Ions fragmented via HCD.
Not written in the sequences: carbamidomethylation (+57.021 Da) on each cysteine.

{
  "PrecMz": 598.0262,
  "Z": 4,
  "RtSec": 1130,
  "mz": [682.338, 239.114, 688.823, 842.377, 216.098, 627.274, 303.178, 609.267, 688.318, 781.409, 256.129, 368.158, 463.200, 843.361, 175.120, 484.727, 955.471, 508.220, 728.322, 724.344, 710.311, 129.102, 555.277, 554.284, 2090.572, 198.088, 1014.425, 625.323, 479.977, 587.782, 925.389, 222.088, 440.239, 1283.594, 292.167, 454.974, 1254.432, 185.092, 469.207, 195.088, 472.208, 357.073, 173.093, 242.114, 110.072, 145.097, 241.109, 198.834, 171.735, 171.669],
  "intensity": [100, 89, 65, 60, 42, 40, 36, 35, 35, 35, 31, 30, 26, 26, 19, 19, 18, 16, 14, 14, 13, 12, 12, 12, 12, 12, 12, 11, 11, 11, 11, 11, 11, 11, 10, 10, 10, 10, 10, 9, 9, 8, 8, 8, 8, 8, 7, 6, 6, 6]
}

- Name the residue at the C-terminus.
  R (arginine).

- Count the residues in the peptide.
  It has 23 residues.

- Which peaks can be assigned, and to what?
  m/z 175.120: y1 +R
m/z 303.178: y2 +Q
m/z 440.239: y3 +H
m/z 554.284: y4 +N
m/z 625.323: y5 +A
m/z 682.338: y6 +G
m/z 781.409: y7 +V
m/z 955.471: y9 +SS
m/z 688.318: y13++
m/z 239.114: b2 +TH
m/z 368.158: b3 +E
m/z 469.207: b4 +T
m/z 627.274: b6 +GT
m/z 728.322: b7 +T
m/z 842.377: b8 +N
m/z 472.208: b9++ +T
m/z 508.220: b5-H2O
m/z 609.267: b6-H2O
m/z 710.311: b7-H2O
m/z 925.389: b9-H2O
m/z 463.200: b9-H2O++
m/z 145.097: int(TA-CO)
m/z 173.093: int(TA)
m/z 198.088: int(TN-H2O)
m/z 216.098: int(TN)
m/z 110.072: imm H

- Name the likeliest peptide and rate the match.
  THETGTTNTATTAM(+15.99)SSVGANHQR, probability 99%

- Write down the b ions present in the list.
  b2, b3, b4, b6, b7, b8 and b9.

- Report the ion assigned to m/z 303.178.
  m/z: 303.178 | Ion: y2 | Description: the last 2 residues (QR), charge 1+

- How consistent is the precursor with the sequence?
  The computed m/z is 598.0254; the error is therefore +1.4 ppm.

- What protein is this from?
  Host cell factor 1 (HCFC1, P51610), residues 1111 to 1133.